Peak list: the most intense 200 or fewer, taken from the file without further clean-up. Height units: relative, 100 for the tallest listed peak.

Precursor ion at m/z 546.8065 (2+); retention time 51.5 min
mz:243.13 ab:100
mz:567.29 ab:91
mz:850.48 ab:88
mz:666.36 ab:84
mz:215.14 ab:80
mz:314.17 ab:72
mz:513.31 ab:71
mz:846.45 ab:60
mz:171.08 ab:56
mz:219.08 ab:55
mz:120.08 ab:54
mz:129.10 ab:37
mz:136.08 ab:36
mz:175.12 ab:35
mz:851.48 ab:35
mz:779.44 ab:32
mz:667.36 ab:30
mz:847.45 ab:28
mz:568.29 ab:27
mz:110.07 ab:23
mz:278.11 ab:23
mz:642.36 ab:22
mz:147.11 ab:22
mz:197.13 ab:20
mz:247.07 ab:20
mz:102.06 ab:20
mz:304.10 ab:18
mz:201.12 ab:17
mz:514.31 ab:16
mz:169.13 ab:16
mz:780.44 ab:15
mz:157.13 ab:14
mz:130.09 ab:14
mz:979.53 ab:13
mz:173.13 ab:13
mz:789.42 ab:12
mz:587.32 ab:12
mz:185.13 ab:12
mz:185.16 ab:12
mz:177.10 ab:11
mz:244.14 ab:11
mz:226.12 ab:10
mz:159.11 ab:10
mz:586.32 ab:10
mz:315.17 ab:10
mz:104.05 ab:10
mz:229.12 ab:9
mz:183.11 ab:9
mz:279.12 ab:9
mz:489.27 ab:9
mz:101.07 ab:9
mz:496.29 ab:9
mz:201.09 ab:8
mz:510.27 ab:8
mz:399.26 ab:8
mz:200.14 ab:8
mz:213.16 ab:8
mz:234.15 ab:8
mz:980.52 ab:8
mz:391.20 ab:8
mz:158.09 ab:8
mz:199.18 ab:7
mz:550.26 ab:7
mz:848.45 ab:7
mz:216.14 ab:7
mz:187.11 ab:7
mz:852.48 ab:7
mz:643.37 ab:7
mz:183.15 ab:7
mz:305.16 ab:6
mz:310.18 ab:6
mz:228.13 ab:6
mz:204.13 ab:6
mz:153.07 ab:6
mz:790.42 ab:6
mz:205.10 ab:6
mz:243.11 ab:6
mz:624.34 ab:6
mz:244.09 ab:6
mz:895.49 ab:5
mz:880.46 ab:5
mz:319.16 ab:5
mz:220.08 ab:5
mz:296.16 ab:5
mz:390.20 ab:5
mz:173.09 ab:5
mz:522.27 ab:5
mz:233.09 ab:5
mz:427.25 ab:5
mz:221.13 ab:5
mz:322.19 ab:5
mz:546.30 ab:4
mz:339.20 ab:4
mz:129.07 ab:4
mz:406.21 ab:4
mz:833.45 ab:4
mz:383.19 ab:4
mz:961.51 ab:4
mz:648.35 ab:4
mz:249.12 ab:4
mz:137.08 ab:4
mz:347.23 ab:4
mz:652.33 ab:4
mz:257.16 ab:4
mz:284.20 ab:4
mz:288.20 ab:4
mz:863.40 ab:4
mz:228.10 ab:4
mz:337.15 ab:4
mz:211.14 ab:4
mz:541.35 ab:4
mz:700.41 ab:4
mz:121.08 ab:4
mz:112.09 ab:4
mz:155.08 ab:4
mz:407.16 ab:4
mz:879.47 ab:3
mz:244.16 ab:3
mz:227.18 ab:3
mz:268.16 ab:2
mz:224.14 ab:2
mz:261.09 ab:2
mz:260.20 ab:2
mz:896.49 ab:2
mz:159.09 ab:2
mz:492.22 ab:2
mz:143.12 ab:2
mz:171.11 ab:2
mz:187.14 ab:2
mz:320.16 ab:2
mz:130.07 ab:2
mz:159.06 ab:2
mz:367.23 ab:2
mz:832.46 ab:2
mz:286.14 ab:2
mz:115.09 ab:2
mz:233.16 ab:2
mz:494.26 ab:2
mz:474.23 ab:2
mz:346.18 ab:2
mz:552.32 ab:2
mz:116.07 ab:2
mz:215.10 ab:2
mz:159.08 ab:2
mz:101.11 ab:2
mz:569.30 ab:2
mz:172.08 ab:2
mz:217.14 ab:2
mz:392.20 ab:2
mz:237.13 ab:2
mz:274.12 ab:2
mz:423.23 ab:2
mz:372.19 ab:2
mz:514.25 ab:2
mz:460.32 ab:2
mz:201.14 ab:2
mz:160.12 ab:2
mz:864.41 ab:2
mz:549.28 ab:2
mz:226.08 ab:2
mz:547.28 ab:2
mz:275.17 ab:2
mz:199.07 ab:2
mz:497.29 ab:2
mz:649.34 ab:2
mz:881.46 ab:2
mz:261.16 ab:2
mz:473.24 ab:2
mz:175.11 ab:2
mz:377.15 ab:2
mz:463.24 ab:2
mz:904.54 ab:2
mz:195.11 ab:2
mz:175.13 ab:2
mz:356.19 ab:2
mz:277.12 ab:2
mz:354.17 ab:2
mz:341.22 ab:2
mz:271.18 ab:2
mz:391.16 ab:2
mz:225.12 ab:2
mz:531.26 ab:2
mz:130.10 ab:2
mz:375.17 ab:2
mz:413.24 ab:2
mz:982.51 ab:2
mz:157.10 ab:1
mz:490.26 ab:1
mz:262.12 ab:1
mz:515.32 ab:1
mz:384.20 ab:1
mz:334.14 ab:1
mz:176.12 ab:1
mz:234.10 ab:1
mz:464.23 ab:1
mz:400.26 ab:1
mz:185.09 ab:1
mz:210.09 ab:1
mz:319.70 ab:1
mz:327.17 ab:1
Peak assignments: 175.12 (y1 +R), 322.19 (y2 +F), 423.23 (y3 +T), 510.27 (y4 +S), 567.29 (y5 +G), 666.36 (y6 +V), 779.44 (y7 +L), 850.48 (y8 +A), 979.53 (y9 +E), 490.26 (y9^2), 243.13 (b2 +LE), 314.17 (b3 +A), 427.25 (b4 +L), 158.09 (y1-NH3), 305.16 (y2-NH3), 406.21 (y3-NH3), 549.28 (y5-H2O), 550.26 (y5-NH3), 648.35 (y6-H2O), 832.46 (y8-H2O), 833.45 (y8-NH3), 961.51 (y9-H2O), 225.12 (b2-H2O), 296.16 (b3-H2O), 215.14 (a2), 399.26 (a4), 129.10 (VG-CO internal), 157.10 (VG internal), 157.13 (AL-CO internal), 173.09 (EA-CO internal), 185.13 (AL internal), 185.16 (LV-CO internal), 201.09 (EA internal), 213.16 (LV internal), 221.13 (TF-CO internal), 249.12 (TF internal), 284.20 (ALV internal), 341.22 (ALVG internal), 413.24 (EALV internal), 102.06 (immonium E), 112.09 (immonium R-NH3), 120.08 (immonium F), 121.08 (immonium F+i), 176.12 (y1+i), 216.14 (a2+i), 244.14 (b2+i), 315.17 (b3+i), 400.26 (a4+i), 568.29 (y5+i), 667.36 (y6+i), 780.44 (y7+i), 851.48 (y8+i), 852.48 (y8+2i)
Likeliest peptide: LEALVGSTFR
Estimated confidence: high, 99%
Molecular formula: C49H81N13O15; Monoisotopic mass: 1091.5975 Da; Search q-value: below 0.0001; Organism: Drosophila melanogaster

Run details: The sample was sourced from Drosophila melanogaster. Proteolysis: trypsin. Instrument used: Q Exactive. Fragmentation used: HCD.